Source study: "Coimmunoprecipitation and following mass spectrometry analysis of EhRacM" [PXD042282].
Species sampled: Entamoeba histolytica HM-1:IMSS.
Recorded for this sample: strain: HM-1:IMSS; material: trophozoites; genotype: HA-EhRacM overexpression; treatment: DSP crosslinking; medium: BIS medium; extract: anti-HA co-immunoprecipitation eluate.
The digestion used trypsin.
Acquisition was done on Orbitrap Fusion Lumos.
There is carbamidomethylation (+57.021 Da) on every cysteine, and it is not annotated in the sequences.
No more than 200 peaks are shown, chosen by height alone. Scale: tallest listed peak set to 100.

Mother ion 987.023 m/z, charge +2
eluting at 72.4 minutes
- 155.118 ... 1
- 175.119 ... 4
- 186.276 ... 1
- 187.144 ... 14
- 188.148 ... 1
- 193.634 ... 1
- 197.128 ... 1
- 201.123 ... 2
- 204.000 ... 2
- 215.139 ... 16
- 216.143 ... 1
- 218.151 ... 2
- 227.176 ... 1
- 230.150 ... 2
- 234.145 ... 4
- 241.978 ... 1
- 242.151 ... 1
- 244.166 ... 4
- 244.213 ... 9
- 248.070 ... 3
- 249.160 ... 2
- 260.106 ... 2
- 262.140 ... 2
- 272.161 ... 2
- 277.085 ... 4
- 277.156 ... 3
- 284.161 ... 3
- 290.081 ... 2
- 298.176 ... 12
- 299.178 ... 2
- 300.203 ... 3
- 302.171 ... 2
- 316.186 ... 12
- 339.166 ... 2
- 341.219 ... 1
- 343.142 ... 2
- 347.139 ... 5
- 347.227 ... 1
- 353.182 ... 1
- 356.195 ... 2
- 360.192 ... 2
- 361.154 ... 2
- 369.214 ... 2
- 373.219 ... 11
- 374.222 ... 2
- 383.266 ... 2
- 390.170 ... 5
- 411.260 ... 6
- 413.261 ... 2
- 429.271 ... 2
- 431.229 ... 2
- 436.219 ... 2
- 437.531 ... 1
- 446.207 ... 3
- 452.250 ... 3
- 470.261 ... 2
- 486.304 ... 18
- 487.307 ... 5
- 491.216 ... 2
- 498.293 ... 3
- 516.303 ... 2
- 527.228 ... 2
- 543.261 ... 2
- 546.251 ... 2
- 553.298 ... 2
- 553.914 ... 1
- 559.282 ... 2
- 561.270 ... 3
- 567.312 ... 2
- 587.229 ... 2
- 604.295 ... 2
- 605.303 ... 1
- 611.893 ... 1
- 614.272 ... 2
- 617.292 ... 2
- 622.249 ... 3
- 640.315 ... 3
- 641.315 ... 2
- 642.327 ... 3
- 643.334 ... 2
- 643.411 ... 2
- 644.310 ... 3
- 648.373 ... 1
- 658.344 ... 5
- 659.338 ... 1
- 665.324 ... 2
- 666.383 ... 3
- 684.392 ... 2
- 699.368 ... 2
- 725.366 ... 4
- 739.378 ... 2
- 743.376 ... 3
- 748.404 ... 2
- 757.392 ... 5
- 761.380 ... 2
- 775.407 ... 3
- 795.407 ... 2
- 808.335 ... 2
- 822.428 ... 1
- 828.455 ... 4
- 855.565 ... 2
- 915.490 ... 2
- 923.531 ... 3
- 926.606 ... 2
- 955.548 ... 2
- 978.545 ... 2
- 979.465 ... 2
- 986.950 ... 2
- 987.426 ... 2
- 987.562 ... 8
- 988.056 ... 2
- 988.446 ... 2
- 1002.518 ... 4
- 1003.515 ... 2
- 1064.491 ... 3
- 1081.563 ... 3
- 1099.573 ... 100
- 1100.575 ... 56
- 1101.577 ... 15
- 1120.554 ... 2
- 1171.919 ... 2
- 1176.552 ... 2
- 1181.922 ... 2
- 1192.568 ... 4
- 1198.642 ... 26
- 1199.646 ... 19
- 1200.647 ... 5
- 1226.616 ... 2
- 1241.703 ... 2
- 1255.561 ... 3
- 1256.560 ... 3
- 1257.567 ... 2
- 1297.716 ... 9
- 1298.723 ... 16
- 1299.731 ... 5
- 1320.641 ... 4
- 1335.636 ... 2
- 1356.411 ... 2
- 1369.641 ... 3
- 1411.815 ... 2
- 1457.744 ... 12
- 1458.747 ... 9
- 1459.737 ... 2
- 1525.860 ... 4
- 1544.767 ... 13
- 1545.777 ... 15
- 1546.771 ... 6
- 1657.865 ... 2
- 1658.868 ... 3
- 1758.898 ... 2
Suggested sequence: TITLSCVVPSSGLGDIPTR
Posterior probability: 0.99
Modified residues: only the fixed ones
Formula: C84H145N23O29S
Theoretical neutral mass: 1972.0299 Da
Bonds covered: 13 of 18
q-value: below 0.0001
Order taken from the database: T1-I2, G12-D15, P17-T18
Identified fragments: 175.12: y1, 187.14: a2, 188.15: a2 isotope, 197.13: b2-18, 201.12: LS internal, 215.14: b2, 216.14: b2 isotope, 248.07: SC internal, 260.11: CV internal, 284.16: VPS internal, 298.18: b3-18, 299.18: b3-18 isotope, 302.17: TLS internal, 316.19: b3, 343.14: LSC-18 internal, 347.14: SCV internal, 356.20: y3-17, 361.15: LSC internal, 373.22: y3, 374.22: y3 isotope, 411.26: b4-18, 429.27: b4, 446.21: SCVV internal, 486.30: y4, 487.31: y4 isotope, 498.29: b5-18, 516.30: b5, 757.39: b7-18, 775.41: b7, 828.46: y8, 915.49: y9, 1002.52: y10, 1003.52: y10 isotope, 1081.56: y11-18, 1099.57: y11, 1100.58: y11 isotope, 1101.58: y11 2nd isotope, 1198.64: y12, 1199.65: y12 isotope, 1200.65: y12 2nd isotope, 1297.72: y13, 1457.74: y14, 1458.75: y14 isotope, 1544.77: y15, 1545.78: y15 isotope, 1546.77: y15 2nd isotope, 1657.87: y16, 1658.87: y16 isotope, 1758.90: y17